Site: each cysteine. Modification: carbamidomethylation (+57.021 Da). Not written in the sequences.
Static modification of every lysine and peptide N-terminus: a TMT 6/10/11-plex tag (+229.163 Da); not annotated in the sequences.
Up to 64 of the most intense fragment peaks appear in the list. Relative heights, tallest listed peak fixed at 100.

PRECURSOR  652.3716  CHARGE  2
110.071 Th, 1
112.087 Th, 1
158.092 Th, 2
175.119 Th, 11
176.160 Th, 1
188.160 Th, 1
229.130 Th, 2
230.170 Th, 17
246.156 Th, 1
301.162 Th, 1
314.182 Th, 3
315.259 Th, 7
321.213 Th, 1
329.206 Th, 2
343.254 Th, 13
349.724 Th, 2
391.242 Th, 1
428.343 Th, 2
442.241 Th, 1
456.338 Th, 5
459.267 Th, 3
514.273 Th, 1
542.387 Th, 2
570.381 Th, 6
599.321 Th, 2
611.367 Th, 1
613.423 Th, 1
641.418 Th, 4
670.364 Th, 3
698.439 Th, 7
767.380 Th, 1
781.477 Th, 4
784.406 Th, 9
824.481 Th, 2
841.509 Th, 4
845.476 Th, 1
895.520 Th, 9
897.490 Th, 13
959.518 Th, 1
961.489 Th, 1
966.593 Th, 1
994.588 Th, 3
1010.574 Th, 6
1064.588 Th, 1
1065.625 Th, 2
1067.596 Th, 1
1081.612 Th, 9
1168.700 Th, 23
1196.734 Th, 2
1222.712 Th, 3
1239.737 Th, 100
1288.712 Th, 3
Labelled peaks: 230.170 cleaved tag, 897.490 y9-CH4SO, 343.254 b1, 175.119 y1, 895.520 b7-CH4SO, 784.406 y8-CH4SO, 315.259 a1, 698.439 b5, 570.381 b3, 456.338 b2, 781.477 b6-CH4SO, 641.418 b4, 994.588 b8-CH4SO, 670.364 y7-CH4SO, 459.267 y4, 229.130 y2-NH3, 1065.625 b9-CH4SO, 158.092 y1-NH3, 428.343 a2, 542.387 a3, 112.087 imm. R-NH3, 959.518 b7, 613.423 a4, 961.489 y9, 442.241 y4-NH3, 845.476 b6, 246.156 y2
Peptide call: LINAGM[Oxidation]NVAR
Probability correct: 0.99
Backbone bonds with an ion: 9 of 9; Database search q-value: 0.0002; Measured neutral mass: 1302.729 Da; Order not fixed by the main ion series: none

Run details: Source organism: Staphylococcus aureus. Experimental condition: tmt mix: ticagrelor doses and temperatures (2D thermal proteome profiling). The proteins had been digested by trypsin. Measured on Q Exactive.